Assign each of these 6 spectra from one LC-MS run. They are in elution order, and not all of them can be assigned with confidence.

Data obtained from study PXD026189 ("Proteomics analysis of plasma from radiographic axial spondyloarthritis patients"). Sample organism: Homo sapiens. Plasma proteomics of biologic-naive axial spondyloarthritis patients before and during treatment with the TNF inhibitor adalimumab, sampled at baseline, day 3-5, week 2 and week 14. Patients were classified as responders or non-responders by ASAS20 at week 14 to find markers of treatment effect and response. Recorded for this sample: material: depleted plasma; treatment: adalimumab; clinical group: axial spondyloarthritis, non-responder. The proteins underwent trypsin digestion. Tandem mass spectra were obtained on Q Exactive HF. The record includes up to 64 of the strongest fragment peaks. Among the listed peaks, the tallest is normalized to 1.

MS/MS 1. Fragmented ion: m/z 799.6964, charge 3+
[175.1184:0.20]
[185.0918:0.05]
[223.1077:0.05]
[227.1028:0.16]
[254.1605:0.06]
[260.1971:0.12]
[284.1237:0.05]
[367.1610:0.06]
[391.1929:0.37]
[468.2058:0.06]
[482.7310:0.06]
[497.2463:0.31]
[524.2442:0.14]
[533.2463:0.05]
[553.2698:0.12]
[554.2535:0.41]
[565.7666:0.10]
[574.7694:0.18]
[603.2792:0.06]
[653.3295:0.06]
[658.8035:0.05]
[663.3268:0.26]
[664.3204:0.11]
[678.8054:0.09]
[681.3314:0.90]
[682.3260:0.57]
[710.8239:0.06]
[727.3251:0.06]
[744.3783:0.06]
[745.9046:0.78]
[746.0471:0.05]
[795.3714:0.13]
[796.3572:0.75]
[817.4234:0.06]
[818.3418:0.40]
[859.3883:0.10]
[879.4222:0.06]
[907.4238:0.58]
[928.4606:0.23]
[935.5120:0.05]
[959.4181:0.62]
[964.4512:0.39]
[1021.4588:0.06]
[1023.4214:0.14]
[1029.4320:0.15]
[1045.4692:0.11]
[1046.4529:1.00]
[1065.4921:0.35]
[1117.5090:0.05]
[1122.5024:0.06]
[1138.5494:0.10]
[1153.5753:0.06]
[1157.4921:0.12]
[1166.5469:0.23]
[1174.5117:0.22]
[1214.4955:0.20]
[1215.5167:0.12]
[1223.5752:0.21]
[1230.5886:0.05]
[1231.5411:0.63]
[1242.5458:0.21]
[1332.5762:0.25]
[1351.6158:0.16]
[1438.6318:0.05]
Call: RPGGEPSPEGTTGQSYNQYSQ[+0.9840]R 95%
Formula: C99H149N31O39
Protein: Fibronectin (FN1, P02751)
Position in protein: 2426-2447
Annotation: 175.1184 y(1), 391.1929 y(3), 554.2535 y(4), 796.3572 y(6), 959.4181 y(7), 1046.4529 y(8), 1174.5117 y(9), 1231.5411 y(10), 1332.5762 y(11), 254.1605 b(2), 497.2463 b(5), 681.3314 b(7), 907.4238 b(9), 964.4512 b(10), 482.7310 b(10)^2, 1065.4921 b(11), 533.2463 b(11)^2, 1166.5469 b(12), 1223.5752 b(13), 1351.6158 b(14), 1438.6318 b(15), 1029.4320 y(8)-NH3, 1157.4921 y(9)-NH3, 1214.4955 y(10)-NH3, 663.3268 b(7)-H2O, 524.2442 b(11)-H2O^2, 574.7694 b(12)-H2O^2, 603.2792 b(13)-H2O^2, 710.8239 b(15)-H2O^2, 1138.5494 a(12), 185.0918 int PS, 227.1028 int EP, 284.1237 int GEP, 468.2058 int PSPEG

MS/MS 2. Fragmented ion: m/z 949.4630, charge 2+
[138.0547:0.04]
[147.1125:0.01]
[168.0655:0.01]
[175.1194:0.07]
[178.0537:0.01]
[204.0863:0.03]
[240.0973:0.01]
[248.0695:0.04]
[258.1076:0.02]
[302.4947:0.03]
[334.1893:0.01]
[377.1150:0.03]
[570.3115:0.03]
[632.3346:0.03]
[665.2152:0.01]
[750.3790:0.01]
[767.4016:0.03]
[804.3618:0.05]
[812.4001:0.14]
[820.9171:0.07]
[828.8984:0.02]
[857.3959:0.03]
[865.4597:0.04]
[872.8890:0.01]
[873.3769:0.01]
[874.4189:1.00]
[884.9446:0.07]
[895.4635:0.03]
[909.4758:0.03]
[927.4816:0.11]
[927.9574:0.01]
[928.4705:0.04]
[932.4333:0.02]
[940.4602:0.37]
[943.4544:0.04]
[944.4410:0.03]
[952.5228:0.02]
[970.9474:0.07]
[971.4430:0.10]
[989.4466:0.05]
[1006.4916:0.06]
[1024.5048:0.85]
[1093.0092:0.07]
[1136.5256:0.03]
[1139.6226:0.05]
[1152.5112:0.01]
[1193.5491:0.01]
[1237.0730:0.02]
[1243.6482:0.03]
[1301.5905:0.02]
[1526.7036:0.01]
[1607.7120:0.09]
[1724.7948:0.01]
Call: EQPPSLTRN[+0.9840]GPLSC[+57.0215]GQR 90%
Formula: C77H128N26O28S
Protein: Coagulation factor XII (F12, P00748)
Position in protein: 346-362
Annotation: 175.1194 y(1), 874.4189 y(8), 989.4466 y(9), 820.9171 y(15)^2, 884.9446 y(16)^2, 258.1076 b(2), 909.4758 b(8), 1024.5048 b(9), 857.3959 y(8)-NH3, 971.4430 y(9)-H2O, 812.4001 y(15)-NH3^2, 240.0973 b(2)-H2O, 1006.4916 b(9)-H2O, 940.4602 precursor-H2O^2, 248.0695 int SC[+57.0215]

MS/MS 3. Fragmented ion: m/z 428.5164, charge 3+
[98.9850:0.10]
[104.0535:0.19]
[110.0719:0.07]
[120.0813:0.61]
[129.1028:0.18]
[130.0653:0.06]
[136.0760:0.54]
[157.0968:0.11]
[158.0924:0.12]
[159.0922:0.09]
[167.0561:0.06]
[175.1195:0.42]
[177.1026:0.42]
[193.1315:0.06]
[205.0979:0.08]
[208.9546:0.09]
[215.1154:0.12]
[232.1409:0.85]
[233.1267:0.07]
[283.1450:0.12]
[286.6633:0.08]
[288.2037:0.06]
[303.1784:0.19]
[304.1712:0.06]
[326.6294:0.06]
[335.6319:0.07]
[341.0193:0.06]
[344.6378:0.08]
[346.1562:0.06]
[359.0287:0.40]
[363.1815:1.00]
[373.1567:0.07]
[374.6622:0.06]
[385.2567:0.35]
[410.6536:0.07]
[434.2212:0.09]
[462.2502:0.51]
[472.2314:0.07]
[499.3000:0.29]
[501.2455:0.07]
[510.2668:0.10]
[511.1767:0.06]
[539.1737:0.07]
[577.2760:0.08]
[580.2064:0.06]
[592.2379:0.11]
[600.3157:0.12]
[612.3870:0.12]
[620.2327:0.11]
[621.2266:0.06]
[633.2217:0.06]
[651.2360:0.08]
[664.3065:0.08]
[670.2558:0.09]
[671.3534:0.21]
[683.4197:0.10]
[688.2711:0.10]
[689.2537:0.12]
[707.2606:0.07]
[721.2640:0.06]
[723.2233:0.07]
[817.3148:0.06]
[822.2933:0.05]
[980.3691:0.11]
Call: VGFYESDVMGR + an aluminium ion in place of three protons (+23.958 Da) (site open) 90%
Protein: Alpha-2-macroglobulin (A2M, P01023)
Position in protein: 705-715
Annotation: 175.1195 y(1), 232.1409 y(2), 363.1815 y(3), 462.2502 y(4), 577.2760 y(5), 664.3065 y(6), 817.3148 y(7), 980.3691 y(8), 157.0968 b(2), 304.1712 b(3), 620.2327 b(5), 707.2606 b(6), 822.2933 b(7), 158.0924 y(1)-NH3, 215.1154 y(2)-NH3, 346.1562 y(3)-NH3, 689.2537 b(6)-H2O, 129.1028 a(2), 592.2379 a(5), 177.1026 int GF-CO, 205.0979 int GF, 104.0535 Imm-M, 120.0813 Imm-F, 136.0760 Imm-Y

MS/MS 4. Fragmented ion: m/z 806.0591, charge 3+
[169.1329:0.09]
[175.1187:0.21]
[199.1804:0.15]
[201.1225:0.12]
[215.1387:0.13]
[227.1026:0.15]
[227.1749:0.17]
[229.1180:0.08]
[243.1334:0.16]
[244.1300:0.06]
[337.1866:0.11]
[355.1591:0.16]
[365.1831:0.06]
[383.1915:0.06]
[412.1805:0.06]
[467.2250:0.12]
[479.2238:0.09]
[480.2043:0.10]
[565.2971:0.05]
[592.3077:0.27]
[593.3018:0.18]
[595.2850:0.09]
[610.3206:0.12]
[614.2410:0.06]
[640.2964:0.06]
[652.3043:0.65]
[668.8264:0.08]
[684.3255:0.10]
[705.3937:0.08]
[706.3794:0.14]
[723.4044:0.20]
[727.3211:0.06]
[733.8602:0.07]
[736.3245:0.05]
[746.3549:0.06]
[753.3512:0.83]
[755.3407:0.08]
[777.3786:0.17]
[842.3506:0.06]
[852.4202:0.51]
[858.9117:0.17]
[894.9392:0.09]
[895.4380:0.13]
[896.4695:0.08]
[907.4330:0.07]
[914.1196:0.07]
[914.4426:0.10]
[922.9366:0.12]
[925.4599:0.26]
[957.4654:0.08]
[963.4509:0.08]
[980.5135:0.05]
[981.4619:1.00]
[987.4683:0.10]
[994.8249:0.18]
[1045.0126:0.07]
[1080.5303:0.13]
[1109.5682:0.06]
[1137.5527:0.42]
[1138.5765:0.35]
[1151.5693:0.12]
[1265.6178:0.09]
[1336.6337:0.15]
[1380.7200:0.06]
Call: Q[+0.9840]GPVNLLSDPEQGVEVTGQYER 70% or QGPVN[+0.9840]LLSDPEQGVEVTGQYER 20%
The fragments leave the site open.
Protein: Inter-alpha-trypsin inhibitor heavy chain H4 (ITIH4, Q14624)
Position in protein: 754-775
Annotation for the first candidate: 175.1187 y(1), 467.2250 y(3), 595.2850 y(4), 652.3043 y(5), 753.3512 y(6), 852.4202 y(7), 981.4619 y(8), 1080.5303 y(9), 1137.5527 y(10), 1265.6178 y(11), 746.3549 y(13)^2, 383.1915 b(4), 610.3206 b(6), 723.4044 b(7), 925.4599 b(9), 1151.5693 b(11), 1336.6337 b(13), 736.3245 y(6)-NH3, 963.4509 y(8)-H2O, 365.1831 b(4)-H2O, 479.2238 b(5)-H2O, 480.2043 b(5)-NH3, 592.3077 b(6)-H2O, 705.3937 b(7)-H2O, 706.3794 b(7)-NH3, 199.1804 int LL-CO, 201.1225 int LS, 227.1026 int PE, 227.1749 int LL, 229.1180 int VE, 355.1591 int PEQ, 412.1805 int PEQG, 640.2964 int PEQGVE

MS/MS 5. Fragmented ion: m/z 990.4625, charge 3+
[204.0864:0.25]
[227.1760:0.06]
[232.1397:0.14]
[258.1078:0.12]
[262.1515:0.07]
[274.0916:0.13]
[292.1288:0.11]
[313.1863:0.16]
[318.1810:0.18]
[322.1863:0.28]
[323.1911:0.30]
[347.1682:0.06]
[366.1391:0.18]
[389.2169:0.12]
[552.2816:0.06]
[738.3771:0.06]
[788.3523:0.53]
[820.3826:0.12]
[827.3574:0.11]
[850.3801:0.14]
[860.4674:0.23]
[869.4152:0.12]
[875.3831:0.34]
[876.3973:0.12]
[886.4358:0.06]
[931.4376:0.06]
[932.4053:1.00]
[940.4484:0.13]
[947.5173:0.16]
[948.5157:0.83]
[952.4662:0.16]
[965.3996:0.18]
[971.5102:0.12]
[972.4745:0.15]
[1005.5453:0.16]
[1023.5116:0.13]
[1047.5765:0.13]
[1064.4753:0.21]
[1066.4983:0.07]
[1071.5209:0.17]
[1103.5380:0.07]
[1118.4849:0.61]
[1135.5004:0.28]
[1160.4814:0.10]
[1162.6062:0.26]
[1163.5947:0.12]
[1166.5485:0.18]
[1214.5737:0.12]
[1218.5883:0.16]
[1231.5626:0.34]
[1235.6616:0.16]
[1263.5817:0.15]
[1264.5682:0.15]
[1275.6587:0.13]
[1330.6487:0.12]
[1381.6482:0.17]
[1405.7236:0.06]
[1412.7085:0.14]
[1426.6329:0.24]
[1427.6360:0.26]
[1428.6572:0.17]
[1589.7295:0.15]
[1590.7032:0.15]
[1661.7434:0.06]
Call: FSSHVGGTLGQFYQ[+0.9840]EVLWGSPAASDDGR 55% or FSSHVGGTLGQFYQEVLWGSPAASDDGR picked at isotope +1 35%
Either deamidation, or the instrument picked a heavier isotope.
Protein: Inter-alpha-trypsin inhibitor heavy chain H4 (ITIH4, Q14624)
Position in protein: 867-894
Annotation for the first candidate: 232.1397 y(2), 347.1682 y(3), 788.3523 y(8), 875.3831 y(9), 932.4053 y(10), 1118.4849 y(11), 1231.5626 y(12), 1330.6487 y(13), 876.3973 y(16)^2, 886.4358 b(9), 1071.5209 b(11), 1218.5883 b(12), 1381.6482 b(13), 1166.5485 b(22)-H2O^2

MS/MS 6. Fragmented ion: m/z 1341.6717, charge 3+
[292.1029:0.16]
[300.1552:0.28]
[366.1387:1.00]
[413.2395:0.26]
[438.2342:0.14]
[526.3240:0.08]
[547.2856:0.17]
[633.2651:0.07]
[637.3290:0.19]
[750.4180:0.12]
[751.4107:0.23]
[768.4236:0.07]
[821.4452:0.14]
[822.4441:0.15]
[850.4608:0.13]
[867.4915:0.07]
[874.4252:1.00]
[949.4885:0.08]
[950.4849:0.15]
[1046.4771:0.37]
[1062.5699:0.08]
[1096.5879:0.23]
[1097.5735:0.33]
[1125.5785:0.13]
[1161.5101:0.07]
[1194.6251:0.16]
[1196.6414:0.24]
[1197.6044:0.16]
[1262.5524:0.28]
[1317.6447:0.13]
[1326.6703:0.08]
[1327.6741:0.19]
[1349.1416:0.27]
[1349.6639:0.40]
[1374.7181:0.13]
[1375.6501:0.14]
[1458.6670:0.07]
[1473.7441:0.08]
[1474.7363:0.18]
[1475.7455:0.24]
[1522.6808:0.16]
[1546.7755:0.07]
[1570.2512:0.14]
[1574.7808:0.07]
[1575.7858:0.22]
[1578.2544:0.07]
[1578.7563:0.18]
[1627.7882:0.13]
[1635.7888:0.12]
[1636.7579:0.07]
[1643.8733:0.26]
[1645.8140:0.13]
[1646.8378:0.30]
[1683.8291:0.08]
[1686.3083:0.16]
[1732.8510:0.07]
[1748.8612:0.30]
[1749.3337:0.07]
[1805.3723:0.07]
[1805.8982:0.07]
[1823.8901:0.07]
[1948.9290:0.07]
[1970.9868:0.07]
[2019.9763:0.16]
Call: GIEILNQVQESLPELSN[+0.9840]HASILIM[+15.9949]LTDGDPTEGVTDR picked at isotope +1 55% or GIEILNQVQ[+0.9840]ESLPELSNHASILIM[+15.9949]LTDGDPTEGVTDR picked at isotope +1 25% or GIEILNQVQ[+0.9840]ESLPELSN[+0.9840]HASILIM[+15.9949]LTDGDPTEGVTDR 10%
Either deamidation, or the instrument picked a heavier isotope.
Protein: Inter-alpha-trypsin inhibitor heavy chain H1 (ITIH1, P19827)
Position in protein: 377-413
Annotation for the first candidate: 547.2856 y(5), 874.4252 y(8), 1046.4771 y(10), 1161.5101 y(11), 1262.5524 y(12), 1375.6501 y(13), 1522.6808 y(14), 1748.8612 y(16), 1948.9290 y(18), 2019.9763 y(19), 1349.6639 y(25)^2, 1578.2544 y(29)^2, 1627.7882 y(30)^2, 1805.3723 y(33)^2, 300.1552 b(3), 413.2395 b(4), 526.3240 b(5), 768.4236 b(7), 867.4915 b(8), 1574.7808 b(29)^2, 1458.6670 y(14)-CH4SO, 1317.6447 y(25)-CH4SO^2, 750.4180 b(7)-H2O, 751.4107 b(7)-NH3, 850.4608 b(8)-NH3, 1646.8378 b(15)-NH3, 1578.7563 y(29)^2 isotope